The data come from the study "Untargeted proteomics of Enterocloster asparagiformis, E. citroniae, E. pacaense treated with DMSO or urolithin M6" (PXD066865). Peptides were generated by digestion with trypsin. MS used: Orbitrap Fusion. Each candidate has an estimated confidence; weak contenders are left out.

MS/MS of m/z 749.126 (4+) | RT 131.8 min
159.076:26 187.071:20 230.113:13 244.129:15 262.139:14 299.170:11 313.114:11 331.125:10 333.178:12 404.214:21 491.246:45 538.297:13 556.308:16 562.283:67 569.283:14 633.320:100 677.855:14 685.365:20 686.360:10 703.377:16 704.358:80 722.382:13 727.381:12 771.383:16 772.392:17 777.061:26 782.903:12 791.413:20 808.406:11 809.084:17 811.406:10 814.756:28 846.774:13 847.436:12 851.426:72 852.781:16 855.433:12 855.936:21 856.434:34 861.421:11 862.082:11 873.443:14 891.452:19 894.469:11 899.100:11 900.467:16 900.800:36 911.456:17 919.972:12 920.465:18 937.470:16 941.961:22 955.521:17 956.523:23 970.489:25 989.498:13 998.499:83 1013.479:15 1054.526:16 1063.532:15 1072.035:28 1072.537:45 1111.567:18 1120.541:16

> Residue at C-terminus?
Lysine, i.e. K.

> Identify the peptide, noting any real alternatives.
EAQKVFSTYTQEQVDKIFFAAASAADK
Certainty: 99%
Other contenders: nothing close

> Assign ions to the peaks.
[(633.320, "y7"), (998.499, "y10"), (704.358, "y8"), (851.426, "y9"), (562.283, "y6"), (491.246, "y5"), (1072.537, "b18++ iso1"), (856.434, "y16++ iso1"), (1072.035, "b18++"), (159.076, "internal AS"), (970.489, "y18++"), (941.961, "b16++"), (855.936, "y16++"), (404.214, "y4"), (187.071, "internal AD"), (791.413, "y15++"), (685.365, "b6-H2O"), (891.452, "b8"), (1111.567, "y11"), (772.392, "b7-H2O"), (911.456, "b25+++"), (556.308, "b5"), (1054.526, "b9"), (703.377, "b6"), (244.129, "y2-H2O"), (1063.532, "b18-NH3++"), (569.283, "b10-H2O++"), (262.139, "y2"), (873.443, "b8-H2O"), (677.855, "y13++"), (230.113, "internal TQ"), (989.498, "b17-H2O++"), (538.297, "b5-H2O"), (333.178, "y3"), (782.903, "y15-NH3++"), (919.972, "y17++"), (847.436, "y16-NH3++"), (727.381, "y14++"), (811.406, "b21+++"), (686.360, "b6-NH3")]

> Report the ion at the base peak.
m/z 633.320 is identified as y7, representing the last 7 residues (AASAADK), charge 1+.

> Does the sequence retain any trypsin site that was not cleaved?
Missed after K4 and K16; count 2.

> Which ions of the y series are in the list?
y2, y3, y4, y5, y6, y7, y8, y9, y10, y11, y13, y14, y15, y16, y17 and y18.

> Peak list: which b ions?
b5, b6, b8, b9, b16, b18, b21 and b25.